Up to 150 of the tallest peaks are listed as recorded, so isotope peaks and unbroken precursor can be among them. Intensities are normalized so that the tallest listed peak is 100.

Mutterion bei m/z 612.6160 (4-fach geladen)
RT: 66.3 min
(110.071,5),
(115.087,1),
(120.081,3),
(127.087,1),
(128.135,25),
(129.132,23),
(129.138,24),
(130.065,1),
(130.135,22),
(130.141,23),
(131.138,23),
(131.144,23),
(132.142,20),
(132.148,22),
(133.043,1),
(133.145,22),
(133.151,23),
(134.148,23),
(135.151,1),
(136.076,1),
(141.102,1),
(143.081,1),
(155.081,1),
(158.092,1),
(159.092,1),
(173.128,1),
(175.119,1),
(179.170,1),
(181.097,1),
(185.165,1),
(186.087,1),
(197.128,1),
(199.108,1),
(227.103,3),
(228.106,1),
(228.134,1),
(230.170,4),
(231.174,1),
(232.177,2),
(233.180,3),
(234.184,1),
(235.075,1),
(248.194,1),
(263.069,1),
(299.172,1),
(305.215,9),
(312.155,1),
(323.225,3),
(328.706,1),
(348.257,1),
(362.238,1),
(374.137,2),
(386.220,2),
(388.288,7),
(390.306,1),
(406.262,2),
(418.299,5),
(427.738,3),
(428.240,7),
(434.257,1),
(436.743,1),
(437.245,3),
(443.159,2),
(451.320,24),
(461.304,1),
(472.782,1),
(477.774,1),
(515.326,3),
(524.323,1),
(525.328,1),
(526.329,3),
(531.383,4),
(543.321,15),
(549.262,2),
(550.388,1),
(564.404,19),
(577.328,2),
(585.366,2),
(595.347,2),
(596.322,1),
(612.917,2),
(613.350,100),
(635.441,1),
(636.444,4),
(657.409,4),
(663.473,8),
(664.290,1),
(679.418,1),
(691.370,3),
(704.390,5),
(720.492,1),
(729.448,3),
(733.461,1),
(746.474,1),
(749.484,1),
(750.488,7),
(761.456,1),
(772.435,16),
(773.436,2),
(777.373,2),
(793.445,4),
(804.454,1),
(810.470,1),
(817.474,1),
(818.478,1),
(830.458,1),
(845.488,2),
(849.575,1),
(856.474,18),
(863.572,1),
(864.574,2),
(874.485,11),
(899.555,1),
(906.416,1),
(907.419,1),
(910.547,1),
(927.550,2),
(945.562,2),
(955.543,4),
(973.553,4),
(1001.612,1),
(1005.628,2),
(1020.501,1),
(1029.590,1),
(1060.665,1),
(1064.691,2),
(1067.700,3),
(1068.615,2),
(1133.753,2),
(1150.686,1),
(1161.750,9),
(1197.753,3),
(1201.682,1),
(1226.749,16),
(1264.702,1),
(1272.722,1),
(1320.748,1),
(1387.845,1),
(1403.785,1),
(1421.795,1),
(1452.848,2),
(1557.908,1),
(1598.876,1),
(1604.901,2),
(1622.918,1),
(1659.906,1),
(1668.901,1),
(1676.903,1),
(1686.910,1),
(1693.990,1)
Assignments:
mz,ion
128.135,reporter
129.138,reporter
451.320,y1
130.141,reporter
134.148,reporter
131.144,reporter
133.151,reporter
129.132,reporter
131.138,reporter
132.148,reporter
133.145,reporter
130.135,reporter
132.142,reporter
564.404,y2
305.215,whole tag
1161.750,b5-CH4SO
663.473,y3
418.299,b1
531.383,b2
793.445,b4
729.448,b4-CH4SO
374.137,internal PEM[+15.9949]
1387.845,b7-CH4SO
390.306,a1
849.575,y5
1598.876,b8
135.151,reporter
Top candidate: [+304.2071]-ILM[+15.9949]DK[+304.2071]PEM[+15.9949]SVVLK[+304.2071] (0.99)
Modified residues: a TMTpro tag on the N-terminus, oxidation on M3, a TMTpro tag on K5, oxidation on M8 and a TMTpro tag on K13
Precursor mass error: -0.5 ppm
Explained intensity: 50%
Bonds covered: 7 of 12
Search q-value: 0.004
Protein match: Aminopeptidase (Npepps, F1M9V7)
Position in protein: 560-572

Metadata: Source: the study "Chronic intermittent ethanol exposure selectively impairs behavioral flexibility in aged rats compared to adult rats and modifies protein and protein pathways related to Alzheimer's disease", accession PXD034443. The origin of the sample is Rattus norvegicus. Sample conditions: material: hippocampus; time: aged (70 weeks old at start); tmt mix: ethanol gavage and water gavage rats; fraction: 12. The peptides result from digestion with trypsin. Data were collected on Q Exactive HF.